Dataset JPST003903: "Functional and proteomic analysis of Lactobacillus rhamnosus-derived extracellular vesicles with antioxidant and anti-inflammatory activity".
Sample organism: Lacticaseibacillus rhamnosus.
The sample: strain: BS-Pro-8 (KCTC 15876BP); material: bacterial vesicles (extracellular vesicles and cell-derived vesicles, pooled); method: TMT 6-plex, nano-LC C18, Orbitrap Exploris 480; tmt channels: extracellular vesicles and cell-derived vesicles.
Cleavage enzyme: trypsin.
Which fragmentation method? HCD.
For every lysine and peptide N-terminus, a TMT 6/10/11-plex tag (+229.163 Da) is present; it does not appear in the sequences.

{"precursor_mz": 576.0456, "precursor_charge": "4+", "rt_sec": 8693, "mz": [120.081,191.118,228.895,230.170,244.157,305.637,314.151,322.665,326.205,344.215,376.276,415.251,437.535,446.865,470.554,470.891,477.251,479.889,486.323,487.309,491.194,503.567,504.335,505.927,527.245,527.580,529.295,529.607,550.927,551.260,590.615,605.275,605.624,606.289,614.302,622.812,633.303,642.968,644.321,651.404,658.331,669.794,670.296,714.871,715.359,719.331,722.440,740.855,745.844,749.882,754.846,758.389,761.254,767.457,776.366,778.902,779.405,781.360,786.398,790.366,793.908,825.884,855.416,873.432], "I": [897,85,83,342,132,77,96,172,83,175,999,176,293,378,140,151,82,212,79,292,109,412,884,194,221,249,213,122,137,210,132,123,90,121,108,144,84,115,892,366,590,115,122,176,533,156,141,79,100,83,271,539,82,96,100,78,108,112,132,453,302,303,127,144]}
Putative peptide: NANDAASIANEVAAAFQK with a calcium ion in place of two protons (+37.947 Da) (unlocalised) 90%
Explained peaks:
- Imm-F, 120.081
- intact tag, 230.170
- y2-17^2, 244.157
- y3^2, 326.205
- b1, 344.215
- y1, 376.276
- b2, 415.251
- y2-18, 486.323
- y2-17, 487.309
- y2, 504.335
- b3, 529.295
- y9-17^2, 614.302
- y9^2, 622.812
- b4, 644.321
- y3, 651.404
- y10^2, 658.331
- y11^2, 714.871
- b5, 715.359
- y4, 722.440
- y12-17^2, 749.882
- y12^2, 758.389
- b6, 786.398
- y13^2, 793.908
- b7-18, 855.416
- b7, 873.432